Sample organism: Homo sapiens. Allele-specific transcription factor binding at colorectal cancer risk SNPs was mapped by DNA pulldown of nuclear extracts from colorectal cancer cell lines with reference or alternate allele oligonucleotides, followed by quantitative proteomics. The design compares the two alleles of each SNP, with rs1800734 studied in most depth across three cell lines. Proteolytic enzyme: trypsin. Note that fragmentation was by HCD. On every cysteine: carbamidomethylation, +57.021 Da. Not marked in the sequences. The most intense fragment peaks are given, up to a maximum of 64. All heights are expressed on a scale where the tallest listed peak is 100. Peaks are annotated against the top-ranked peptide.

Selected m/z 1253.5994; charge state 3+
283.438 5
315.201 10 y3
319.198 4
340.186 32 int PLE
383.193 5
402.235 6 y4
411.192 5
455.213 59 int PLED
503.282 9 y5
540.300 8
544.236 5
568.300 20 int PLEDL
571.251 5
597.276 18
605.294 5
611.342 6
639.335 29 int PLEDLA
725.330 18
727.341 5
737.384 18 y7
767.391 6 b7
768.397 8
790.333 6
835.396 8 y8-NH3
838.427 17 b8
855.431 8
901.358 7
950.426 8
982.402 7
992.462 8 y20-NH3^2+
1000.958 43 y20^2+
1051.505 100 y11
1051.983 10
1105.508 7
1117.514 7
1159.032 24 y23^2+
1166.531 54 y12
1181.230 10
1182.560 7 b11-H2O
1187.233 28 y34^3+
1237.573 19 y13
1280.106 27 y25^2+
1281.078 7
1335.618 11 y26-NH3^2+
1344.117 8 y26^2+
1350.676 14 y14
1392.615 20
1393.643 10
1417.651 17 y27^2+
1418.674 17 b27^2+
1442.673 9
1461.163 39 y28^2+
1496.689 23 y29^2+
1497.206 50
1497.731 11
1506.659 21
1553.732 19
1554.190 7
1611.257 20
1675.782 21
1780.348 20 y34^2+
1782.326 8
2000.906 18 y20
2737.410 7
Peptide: AQPLEDLASFQELSQTPGHTEELAN[Deamidated]GAADSFTSAPK - fairly confident
PTMs: deamidation on N25
Elemental formula: C162H248N42O61
Theoretical neutral mass: 3757.7595 Da
Matched intensity: 65%
Precursor neutral mass: 3757.776 Da
Order not shown by the fragments: A1-Q2, P3-L7, E12-L13, S14-T16, P17-E22, G26-A27, A28-D29, S30-F31, A34-K36